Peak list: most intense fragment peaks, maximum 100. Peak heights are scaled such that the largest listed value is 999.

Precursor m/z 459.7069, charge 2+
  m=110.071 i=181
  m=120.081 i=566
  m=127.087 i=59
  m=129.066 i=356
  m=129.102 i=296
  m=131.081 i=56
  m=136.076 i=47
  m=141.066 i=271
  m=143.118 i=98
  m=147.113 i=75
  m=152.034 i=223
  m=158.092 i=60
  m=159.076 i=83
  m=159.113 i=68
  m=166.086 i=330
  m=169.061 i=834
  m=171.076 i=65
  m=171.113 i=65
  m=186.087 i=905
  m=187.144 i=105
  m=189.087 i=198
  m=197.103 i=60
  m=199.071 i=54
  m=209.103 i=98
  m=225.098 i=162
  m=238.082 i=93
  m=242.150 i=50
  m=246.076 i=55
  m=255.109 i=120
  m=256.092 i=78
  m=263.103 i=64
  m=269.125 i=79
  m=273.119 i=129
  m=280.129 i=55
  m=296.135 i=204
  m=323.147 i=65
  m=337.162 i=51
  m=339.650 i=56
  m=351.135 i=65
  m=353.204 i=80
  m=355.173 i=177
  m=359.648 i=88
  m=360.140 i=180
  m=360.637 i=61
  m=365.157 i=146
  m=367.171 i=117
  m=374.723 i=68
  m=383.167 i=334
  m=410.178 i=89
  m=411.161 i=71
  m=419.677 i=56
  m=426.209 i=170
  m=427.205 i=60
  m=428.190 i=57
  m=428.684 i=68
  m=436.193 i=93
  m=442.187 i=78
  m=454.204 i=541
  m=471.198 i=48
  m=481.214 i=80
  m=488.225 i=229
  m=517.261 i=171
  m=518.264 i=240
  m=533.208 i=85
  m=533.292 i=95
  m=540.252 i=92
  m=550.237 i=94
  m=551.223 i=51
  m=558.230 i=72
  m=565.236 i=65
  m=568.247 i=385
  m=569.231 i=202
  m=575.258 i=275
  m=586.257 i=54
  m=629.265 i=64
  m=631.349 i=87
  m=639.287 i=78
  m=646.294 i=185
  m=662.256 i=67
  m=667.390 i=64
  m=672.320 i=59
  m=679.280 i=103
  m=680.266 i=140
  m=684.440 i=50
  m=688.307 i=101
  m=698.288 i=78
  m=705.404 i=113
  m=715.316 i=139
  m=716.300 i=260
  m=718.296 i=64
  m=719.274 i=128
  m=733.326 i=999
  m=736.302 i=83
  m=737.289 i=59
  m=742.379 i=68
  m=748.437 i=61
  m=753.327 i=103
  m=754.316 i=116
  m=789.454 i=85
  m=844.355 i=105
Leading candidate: GQSASHANF
Certainty: 0.99
PTMs: none; Chemical formula: C38H55N13O14; Monoisotopic mass: 917.3991 Da; Matched intensity: 55%; Bonds covered: 7 of 8; Protein match: Solute carrier organic anion transporter family member 1B3 (SLCO1B3, Q9NPD5); Taxon: Homo sapiens; Measured neutral mass: 917.399 Da
Annotation:
733.326  y7+
186.087  b2+
169.061  b2-NH3+
120.081  imm F
568.247  b6+
383.167  internal SASH
166.086  y1+
575.258  y5+
141.066  internal SA-H2O
716.300  y7-NH3+
488.225  y4+
296.135  internal ASH
646.294  y6+
110.071  imm H
225.098  internal SH
715.316  y7-H2O+
273.119  b3+
255.109  b3-H2O+
367.171  internal ASHA
844.355  y8-NH3+
753.327  b8+
209.103  internal HA
550.237  b6-H2O+
540.252  a6+
410.178  internal SHAN
736.302  b8-NH3+
159.076  internal SA
639.287  b7+
256.092  b3-NH3+
558.230  y5-NH3+
323.147  internal HAN
263.103  y2-NH3+
629.265  y6-NH3+
158.092  a2+
197.103  internal SH-CO
131.081  internal SA-CO
280.129  y2+
551.223  b6-NH3+
471.198  y4-NH3+

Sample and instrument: The sample comes from Homo sapiens. The sample: extract: HLA-I bound peptides (immunoprecipitation). Note that the peptides were measured with no protease digestion. Instrument: Orbitrap Fusion Lumos, HCD.